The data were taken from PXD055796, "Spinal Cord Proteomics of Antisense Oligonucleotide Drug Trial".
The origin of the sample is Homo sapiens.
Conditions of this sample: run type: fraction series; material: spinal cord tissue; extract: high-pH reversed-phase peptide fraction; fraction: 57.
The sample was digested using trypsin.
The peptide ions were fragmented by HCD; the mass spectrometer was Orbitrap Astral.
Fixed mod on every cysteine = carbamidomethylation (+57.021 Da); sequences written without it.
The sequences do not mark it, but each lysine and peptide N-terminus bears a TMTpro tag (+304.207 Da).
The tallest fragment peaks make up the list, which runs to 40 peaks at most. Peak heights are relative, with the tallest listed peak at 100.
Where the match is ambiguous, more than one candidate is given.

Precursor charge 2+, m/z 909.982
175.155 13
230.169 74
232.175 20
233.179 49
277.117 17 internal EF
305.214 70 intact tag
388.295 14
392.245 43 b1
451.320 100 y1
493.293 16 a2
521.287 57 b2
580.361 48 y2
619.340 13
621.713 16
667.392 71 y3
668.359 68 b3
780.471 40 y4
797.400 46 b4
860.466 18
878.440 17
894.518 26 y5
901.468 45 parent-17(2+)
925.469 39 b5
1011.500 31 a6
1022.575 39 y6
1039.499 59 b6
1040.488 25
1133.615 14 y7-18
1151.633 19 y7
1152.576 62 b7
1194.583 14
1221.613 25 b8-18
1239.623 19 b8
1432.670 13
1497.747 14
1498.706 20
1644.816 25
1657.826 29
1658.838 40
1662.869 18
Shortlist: {"SEFEQNLSEK": "good"}
Modified residues: only the fixed ones
Formula: C67[13C]14H129N15[15N]4O27
Calculated mass: 1817.9656 Da
Protein match: MICOS complex subunit MIC60 (IMMT, Q16891)
Position in protein: 507-516
Organism: Homo sapiens
Precursor neutral mass: 1817.949 Da